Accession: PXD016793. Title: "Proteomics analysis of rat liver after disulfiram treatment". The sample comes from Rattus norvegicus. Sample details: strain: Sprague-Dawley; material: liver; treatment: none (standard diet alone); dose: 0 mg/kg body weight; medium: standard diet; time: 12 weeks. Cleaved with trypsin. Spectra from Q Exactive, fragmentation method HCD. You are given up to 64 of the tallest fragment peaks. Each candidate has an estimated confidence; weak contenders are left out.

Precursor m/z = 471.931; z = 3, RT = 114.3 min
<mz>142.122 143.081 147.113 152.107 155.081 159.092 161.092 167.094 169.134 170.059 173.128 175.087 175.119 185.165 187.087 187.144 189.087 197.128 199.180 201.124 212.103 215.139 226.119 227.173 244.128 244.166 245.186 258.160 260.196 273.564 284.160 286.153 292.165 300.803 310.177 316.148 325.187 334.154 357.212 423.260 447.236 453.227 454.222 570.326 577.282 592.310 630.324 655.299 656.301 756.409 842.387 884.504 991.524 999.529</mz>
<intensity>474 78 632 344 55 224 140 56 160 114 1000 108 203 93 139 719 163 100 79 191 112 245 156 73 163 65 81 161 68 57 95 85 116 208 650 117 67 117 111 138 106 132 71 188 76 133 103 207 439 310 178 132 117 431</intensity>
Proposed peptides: {"LTSIDKWFLYK": "99%"}
Molecular formula: C70H104N14O17
Monoisotopic mass: 1412.7704 Da
Share of listed intensity explained: 43%
Protein: Carbamoyl-phosphate synthase [ammonia], mitochondrial (Cps1, P07756)
Organism: Rattus norvegicus
Order not shown by the fragments: L1-T2, S3-I4
Fragment annotation: 147.113 (y1+) | 159.092 (W immonium) | 187.144 (a2+) | 197.128 (b2-H2O+) | 215.139 (b2+) | 284.160 (b3-H2O+) | 292.165 (y2-H2O+) | 310.177 (y2+) | 316.148 (SID internal) | 357.212 (IDK internal) | 423.260 (y3+) | 447.236 (WFL internal) | 570.326 (y4+) | 577.282 (DKWF internal) | 756.409 (y5+) | 884.504 (y6+) | 991.524 (b8+) | 999.529 (y7+)